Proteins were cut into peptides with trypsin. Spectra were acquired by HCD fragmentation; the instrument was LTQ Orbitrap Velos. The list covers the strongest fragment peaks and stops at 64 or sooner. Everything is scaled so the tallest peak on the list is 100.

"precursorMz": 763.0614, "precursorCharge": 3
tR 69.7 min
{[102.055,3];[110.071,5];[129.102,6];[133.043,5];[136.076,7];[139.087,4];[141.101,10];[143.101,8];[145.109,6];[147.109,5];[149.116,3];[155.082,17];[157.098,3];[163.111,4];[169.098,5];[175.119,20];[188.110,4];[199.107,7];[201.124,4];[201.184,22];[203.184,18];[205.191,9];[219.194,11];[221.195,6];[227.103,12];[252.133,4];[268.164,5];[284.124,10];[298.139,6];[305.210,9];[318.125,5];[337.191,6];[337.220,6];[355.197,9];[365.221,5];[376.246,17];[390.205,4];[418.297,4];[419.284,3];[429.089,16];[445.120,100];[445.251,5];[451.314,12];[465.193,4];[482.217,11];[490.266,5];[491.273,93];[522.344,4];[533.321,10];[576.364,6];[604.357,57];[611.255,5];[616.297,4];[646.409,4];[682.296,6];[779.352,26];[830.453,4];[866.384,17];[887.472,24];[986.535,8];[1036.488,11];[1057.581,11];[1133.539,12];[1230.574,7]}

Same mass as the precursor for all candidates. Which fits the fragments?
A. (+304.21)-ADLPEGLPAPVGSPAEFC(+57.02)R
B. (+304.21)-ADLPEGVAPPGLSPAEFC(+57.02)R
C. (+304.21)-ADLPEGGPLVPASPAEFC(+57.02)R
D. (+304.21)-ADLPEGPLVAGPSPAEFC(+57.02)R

It is B, (+304.21)-ADLPEGVAPPGLSPAEFC(+57.02)R. Totals of matched b and y ions: 11 for A, 16 for B, 12 for C and 11 for D.

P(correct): 0.99
Marked peaks:
ion	m/z
y1	175.119
y3	482.217
y4	611.255
y5	682.296
y6	779.352
y7	866.384
y9	1036.488
y10	1133.539
y11	1230.574
b1	376.246
b2	491.273
b3	604.357
b5	830.453
b6	887.472
b7	986.535
b8	1057.581
y2-NH3	318.125
y3-NH3	465.193
a3	576.364
int GV-CO	129.102
int AP-CO	141.101
int PG	155.082
int GV	157.098
int AP	169.098
int PE-CO	199.107
int LS	201.124
int PE	227.103
int PPG	252.133
int VAP	268.164
int PEG	284.124
int PAE	298.139
int PGLS	355.197
int VAPP	365.221
E immonium	102.055
C(cam) immonium	133.043
tag ion	305.210